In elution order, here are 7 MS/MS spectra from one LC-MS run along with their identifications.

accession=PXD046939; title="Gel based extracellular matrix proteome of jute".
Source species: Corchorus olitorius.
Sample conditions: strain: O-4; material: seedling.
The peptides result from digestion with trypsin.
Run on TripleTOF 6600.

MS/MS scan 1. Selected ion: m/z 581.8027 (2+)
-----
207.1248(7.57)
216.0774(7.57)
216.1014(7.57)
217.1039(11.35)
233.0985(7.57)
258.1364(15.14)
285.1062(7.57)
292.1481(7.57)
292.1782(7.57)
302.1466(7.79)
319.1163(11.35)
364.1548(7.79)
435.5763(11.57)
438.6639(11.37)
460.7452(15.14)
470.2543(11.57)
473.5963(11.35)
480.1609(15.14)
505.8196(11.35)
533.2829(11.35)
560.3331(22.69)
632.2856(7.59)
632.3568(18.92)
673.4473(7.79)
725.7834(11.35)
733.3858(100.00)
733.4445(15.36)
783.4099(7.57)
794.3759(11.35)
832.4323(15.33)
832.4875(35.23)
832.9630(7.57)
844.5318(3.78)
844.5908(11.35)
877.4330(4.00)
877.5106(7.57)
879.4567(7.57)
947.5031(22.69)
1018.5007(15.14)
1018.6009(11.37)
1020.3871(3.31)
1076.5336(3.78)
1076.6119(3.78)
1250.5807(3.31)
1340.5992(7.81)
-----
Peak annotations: b3 = 216.1014 | y2-H2O = 258.1364 | y5 = 533.2829 | y6 = 632.3568 | y7 = 733.3858 | y8 = 832.4875 | y9 = 947.5031
Peptide: SGADVTVASVEK
ID confidence: 90%
Modified residues: none
Calculated mass: 1161.5877 Da
Cleavages seen: 5 of 11
Organism: Corchorus olitorius

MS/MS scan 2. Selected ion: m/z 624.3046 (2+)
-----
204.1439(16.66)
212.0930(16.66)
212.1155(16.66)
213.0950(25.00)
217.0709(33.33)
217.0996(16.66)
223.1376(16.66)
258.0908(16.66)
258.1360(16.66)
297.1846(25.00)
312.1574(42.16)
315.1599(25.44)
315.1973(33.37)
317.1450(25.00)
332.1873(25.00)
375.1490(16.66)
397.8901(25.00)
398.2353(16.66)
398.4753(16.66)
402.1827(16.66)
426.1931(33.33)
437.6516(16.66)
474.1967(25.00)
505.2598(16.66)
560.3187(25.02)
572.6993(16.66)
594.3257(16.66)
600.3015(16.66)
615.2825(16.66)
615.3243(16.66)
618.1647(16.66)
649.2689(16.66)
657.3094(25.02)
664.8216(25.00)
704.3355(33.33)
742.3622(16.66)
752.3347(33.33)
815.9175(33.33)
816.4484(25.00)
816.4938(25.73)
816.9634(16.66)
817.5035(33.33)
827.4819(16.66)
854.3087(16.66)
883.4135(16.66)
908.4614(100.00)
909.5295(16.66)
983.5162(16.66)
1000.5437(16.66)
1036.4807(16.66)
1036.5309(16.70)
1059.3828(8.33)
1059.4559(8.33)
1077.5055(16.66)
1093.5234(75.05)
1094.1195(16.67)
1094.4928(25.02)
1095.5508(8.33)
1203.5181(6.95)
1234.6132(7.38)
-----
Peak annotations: y2 = 204.1439 | y3-NH3 = 315.1599 | y3 = 332.1873 | y5 = 560.3187 | parent-H2O^2 = 615.2825 | y6-NH3 = 657.3094 | y8 = 908.4614 | y10 = 1036.5309 | y11 = 1093.5234
Peptide: GPGGASFNVEQGK
ID confidence: 90%
Modified residues: none
Calculated mass: 1246.5942 Da
Cleavages seen: 6 of 12
Organism: Corchorus olitorius

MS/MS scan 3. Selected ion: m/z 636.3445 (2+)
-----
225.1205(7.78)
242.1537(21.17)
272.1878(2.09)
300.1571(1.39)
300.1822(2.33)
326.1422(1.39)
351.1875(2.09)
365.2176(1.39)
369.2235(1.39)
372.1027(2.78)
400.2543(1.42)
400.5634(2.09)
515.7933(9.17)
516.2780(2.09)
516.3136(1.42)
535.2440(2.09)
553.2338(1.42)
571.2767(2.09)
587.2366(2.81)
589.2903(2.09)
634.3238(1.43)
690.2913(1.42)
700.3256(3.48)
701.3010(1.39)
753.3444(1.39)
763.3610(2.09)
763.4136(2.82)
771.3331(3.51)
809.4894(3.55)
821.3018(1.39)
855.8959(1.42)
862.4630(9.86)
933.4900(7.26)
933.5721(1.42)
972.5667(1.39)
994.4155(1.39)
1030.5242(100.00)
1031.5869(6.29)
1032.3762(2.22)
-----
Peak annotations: b2-NH3 = 225.1205 | b2 = 242.1537 | internal AVE = 300.1571 | y10^2 = 515.7933 | y11-NH3^2 = 571.2767 | y6 = 634.3238 | y7 = 763.3610 | y8 = 862.4630 | y9 = 933.4900 | y10 = 1030.5242
Peptide: LQPAVESSEALK
ID confidence: 90%
Modified residues: none
Calculated mass: 1270.6769 Da
Cleavages seen: 5 of 11
Organism: Corchorus olitorius

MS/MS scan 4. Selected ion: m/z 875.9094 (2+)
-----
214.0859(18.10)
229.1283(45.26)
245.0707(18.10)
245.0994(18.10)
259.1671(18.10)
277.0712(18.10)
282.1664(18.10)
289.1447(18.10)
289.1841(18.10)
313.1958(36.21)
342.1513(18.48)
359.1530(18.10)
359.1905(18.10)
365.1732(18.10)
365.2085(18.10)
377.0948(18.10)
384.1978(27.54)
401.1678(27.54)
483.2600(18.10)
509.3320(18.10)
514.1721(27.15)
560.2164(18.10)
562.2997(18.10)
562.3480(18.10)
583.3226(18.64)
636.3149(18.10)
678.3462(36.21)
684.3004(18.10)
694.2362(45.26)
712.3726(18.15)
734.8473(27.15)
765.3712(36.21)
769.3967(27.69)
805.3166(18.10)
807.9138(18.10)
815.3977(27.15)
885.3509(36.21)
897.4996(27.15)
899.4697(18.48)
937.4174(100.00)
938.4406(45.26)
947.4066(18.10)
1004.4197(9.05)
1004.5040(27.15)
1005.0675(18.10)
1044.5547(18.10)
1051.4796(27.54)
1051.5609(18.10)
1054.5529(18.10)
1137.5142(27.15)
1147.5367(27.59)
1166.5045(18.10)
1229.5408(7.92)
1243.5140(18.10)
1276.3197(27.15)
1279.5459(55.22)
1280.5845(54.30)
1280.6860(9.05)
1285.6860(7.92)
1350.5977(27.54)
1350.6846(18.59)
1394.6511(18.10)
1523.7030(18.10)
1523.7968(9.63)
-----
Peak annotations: y5 = 636.3149 | b7-NH3 = 684.3004 | y6 = 765.3712 | y8 = 937.4174 | y10-H2O = 1147.5367 | b12 = 1243.5140 | y11 = 1279.5459 | y12 = 1350.5977
Peptide: LDATANDIGDEQFDVK
ID confidence: 90%
Modified residues: none
Calculated mass: 1749.8057 Da
Cleavages seen: 6 of 15
Organism: Corchorus olitorius

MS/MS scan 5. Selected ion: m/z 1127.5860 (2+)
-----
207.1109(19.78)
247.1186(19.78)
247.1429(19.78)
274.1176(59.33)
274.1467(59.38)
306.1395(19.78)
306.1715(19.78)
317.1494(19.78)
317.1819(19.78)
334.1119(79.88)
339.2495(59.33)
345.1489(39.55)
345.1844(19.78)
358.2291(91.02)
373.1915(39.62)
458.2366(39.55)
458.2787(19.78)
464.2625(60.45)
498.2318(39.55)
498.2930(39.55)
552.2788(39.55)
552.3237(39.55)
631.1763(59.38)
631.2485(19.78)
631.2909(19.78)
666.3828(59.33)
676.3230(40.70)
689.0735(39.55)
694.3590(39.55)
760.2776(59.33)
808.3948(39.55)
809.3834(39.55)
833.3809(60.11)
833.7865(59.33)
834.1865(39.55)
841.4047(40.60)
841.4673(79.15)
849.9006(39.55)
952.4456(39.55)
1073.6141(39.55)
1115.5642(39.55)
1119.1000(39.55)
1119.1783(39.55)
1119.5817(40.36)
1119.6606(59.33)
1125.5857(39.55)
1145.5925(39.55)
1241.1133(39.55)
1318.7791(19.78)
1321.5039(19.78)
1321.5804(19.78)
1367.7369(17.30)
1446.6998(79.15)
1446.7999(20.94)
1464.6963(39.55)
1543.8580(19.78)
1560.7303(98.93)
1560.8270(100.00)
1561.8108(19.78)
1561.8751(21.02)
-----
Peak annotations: a3 = 317.1494 | b3 = 345.1489 | b4 = 458.2366 | b6-H2O = 676.3230 | b6 = 694.3590 | b7 = 808.3948 | parent-NH3^2 = 1119.1000 | y11 = 1145.5925 | y14 = 1446.7999 | y15 = 1560.8270 | y15 M+1 = 1561.8108
Peptide: AIC[Carbamidomethyl]IVHNETATGVTNNLATVR
ID confidence: 90%
Modified residues: carbamidomethylation on C3
Calculated mass: 2253.1536 Da
Cleavages seen: 5 of 20
Organism: Corchorus olitorius

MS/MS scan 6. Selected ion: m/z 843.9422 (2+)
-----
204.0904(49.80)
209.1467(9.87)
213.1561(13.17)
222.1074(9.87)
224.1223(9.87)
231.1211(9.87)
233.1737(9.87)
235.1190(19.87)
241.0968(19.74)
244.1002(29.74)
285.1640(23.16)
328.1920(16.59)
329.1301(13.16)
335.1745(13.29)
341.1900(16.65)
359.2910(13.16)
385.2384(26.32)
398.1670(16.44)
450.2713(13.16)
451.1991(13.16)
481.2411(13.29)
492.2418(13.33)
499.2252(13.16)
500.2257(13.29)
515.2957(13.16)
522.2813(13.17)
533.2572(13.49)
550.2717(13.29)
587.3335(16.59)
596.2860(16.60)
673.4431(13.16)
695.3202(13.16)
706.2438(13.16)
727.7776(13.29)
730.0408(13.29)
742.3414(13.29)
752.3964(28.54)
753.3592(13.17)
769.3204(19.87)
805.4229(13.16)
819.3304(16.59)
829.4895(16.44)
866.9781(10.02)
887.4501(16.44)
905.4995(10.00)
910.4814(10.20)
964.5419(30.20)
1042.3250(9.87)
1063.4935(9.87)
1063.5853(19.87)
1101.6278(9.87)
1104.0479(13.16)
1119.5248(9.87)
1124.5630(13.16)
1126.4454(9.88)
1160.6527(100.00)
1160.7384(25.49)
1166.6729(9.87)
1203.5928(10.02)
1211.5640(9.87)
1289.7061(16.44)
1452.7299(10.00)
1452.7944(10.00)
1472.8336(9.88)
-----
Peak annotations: b3 = 398.1670 | y6 = 752.3964 | y8 = 964.5419 | y9 = 1063.5853 | y10 = 1160.6527 | y11 = 1289.7061 | y12 = 1452.7944
Peptide: SFYEPVLVTEFISR
ID confidence: 90%
Modified residues: none
Calculated mass: 1685.8665 Da
Cleavages seen: 6 of 13
Organism: Corchorus olitorius

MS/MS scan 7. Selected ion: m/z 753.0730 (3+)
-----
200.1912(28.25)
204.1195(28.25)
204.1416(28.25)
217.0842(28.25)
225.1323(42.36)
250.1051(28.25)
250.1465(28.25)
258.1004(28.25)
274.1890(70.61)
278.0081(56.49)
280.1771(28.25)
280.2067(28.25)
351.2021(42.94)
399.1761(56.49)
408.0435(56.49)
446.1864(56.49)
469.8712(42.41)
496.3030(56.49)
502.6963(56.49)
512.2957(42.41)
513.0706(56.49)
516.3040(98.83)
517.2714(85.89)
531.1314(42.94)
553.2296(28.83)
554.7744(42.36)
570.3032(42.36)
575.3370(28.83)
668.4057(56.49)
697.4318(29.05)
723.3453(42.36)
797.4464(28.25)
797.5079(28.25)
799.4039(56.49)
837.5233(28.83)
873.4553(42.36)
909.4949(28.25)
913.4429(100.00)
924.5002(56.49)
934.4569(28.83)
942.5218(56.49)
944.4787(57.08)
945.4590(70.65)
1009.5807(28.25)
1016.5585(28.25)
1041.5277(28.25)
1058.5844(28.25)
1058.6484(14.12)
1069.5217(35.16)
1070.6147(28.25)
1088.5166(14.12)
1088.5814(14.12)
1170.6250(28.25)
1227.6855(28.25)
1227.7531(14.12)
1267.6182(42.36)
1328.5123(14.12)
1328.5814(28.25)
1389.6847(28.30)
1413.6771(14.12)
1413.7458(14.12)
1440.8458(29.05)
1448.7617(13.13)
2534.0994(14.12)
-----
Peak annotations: y2 = 274.1890 | y5 = 517.2714 | b8-H2O = 799.4039 | y8 = 873.4553 | y9 = 944.4787 | b12-H2O = 1069.5217 | y11 = 1170.6250 | y12 = 1227.6855
Peptide: STLTDSLVAAAGIIAQEVAGDVR
ID confidence: 90%
Modified residues: none
Calculated mass: 2256.1961 Da
Cleavages seen: 6 of 22